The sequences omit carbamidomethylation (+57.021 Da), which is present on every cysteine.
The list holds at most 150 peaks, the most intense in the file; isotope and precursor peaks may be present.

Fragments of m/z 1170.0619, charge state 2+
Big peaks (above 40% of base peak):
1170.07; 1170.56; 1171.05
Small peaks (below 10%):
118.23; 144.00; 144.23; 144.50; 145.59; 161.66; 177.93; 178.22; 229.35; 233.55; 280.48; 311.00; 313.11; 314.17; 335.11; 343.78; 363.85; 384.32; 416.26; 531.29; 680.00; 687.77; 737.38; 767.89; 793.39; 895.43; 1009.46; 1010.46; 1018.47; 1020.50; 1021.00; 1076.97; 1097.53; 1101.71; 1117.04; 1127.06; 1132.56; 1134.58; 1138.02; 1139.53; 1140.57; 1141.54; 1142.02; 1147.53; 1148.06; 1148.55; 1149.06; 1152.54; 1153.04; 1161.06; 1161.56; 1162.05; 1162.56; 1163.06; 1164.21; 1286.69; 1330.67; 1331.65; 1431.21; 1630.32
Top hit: LADTLNHEDPTPEIFDDIQR
P(correct): 90%
Formula: C101H155N27O37; Theoretical neutral mass: 2338.1077 Da; Mass error: +0.7 ppm; Cleavages seen: 6 of 19; Stretches of unproven order: L1-D3, T4-D9, P10-T11, P12-I14, F15-D16, I18-R20
Ions assigned: 416.26 (y3); 531.29 (y4); 793.39 (y6); 1009.46 (b9); 1010.46 (b9 isotope); 1018.47 (y8-NH3); 1020.50 (y17++); 1021.00 (y17++ isotope); 1132.56 (y9); 1161.06 (precursor-H2O++); 1161.56 (precursor-NH3++); 1162.05 (precursor-NH3++ isotope); 1162.56 (precursor-NH3++ 2nd isotope); 1163.06 (precursor-NH3++ 3rd isotope); 1170.07 (precursor++); 1170.56 (precursor++ isotope); 1330.67 (y11)

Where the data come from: Recorded for this sample: run type: standard. The fragmentation method was HCD. The peptides are synthetic standards.